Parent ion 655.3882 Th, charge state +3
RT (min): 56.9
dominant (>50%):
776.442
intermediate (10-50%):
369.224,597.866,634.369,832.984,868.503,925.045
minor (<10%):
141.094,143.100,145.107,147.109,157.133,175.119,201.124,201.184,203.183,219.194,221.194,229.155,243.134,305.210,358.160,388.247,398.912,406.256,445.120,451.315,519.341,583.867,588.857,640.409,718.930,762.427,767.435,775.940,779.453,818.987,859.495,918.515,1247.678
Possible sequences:
1. [iTRAQ8plex]-TLDQK[iTRAQ8plex]LEDIALP	0.99
PTMs: an iTRAQ 8-plex tag on the N-terminus and an iTRAQ 8-plex tag on K5 | Chemical formula: C74[13C]14H150N20[15N]2O27 | Mass error: -1.2 ppm | Matched intensity: 72% | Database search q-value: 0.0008 | Order not fixed by the main ion series: L6-E7
Assigned peaks:
* 229.155 = y_2
* 243.134 = int. LE
* 305.210 = tag ion
* 358.160 = int. LED
* 406.256 = b_1
* 519.341 = b_2
* 588.857 = b_5-18^2
* 597.866 = b_5^2
* 634.369 = b_3
* 718.930 = b_7^2
* 762.427 = b_4
* 767.435 = b_8-18^2
* 776.442 = b_8^2
* 832.984 = b_9^2
* 859.495 = b_10-18^2
* 868.503 = b_10^2
* 925.045 = b_11^2

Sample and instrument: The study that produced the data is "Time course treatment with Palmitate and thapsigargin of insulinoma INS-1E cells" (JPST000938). Species of origin: Rattus rattus. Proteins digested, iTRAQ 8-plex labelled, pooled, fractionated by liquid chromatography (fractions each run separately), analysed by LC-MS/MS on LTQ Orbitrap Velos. Sample details: material: INS-1E insulinoma cells; strain: INS-1E. Enzyme used for proteolysis: trypsin. Spectra were acquired by HCD fragmentation; the instrument was LTQ Orbitrap Velos.